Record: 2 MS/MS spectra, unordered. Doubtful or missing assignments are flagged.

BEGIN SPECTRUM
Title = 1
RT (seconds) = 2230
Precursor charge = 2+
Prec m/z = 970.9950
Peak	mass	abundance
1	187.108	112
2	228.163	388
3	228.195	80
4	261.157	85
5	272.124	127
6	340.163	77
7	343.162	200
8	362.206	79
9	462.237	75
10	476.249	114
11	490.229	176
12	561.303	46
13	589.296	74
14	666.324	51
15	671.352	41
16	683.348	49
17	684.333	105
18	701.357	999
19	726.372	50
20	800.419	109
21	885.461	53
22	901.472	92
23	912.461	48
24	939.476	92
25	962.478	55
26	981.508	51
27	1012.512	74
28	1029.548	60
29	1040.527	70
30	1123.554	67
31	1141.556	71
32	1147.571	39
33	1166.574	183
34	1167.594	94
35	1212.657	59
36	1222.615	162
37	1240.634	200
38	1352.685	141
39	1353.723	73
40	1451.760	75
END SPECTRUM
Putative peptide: GDVAFVK[+58.0055]HQTVPQNTGGK
Est. probability: 0.75
Precursor neutral mass: 1939.975 Da
Assignments:
701.357 y7
343.162 b4
1240.634 b11
1166.574 y11
490.229 b5
1222.615 b11-H2O
1352.685 y12
272.124 b3
476.249 y5
187.108 y2-NH3
800.419 y8
684.333 y7-NH3
901.472 y9
261.157 y3
362.206 y4
340.163 internal PQN
462.237 a5
1451.760 y13
1012.512 y10-NH3
589.296 b6
1141.556 b10
1040.527 b9
1123.554 b10-H2O
1029.548 y10
962.478 precursor-NH3^2
726.372 y13^2
683.348 y7-H2O
912.461 b8
561.303 a6

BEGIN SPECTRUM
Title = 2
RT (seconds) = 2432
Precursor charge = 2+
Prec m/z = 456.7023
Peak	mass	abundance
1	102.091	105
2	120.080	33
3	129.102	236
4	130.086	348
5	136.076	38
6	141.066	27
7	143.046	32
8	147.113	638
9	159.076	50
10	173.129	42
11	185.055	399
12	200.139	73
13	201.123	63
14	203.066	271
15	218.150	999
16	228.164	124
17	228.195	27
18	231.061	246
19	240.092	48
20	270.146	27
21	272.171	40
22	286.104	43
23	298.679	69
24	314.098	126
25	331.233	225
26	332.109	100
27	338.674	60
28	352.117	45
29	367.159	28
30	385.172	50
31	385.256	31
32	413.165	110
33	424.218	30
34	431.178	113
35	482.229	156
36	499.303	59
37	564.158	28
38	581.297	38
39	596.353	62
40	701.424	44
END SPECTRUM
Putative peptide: DDTVC[+47.9847]LAK
Est. probability: 0.90
Elemental formula: C35H61N9O17S | Intensity explained: 72% | Protein match: Serotransferrin (TF, P02787) | Precursor neutral mass: 911.390 Da
Assignments:
218.150 y2
147.113 y1
130.086 y1-NH3
203.066 a2
231.061 b2
129.102 y1-H2O
331.233 y3
482.229 y4
314.098 b3-H2O
431.178 b4
413.165 b4-H2O
332.109 b3
200.139 y2-H2O
201.123 y2-NH3
352.117 internal TVC[+47.9847]
581.297 y5
564.158 b5-H2O

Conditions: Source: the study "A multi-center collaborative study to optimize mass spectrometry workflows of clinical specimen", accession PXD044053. The biological material was derived from Homo sapiens. The enzyme used for digestion was trypsin. Fragmentation by HCD.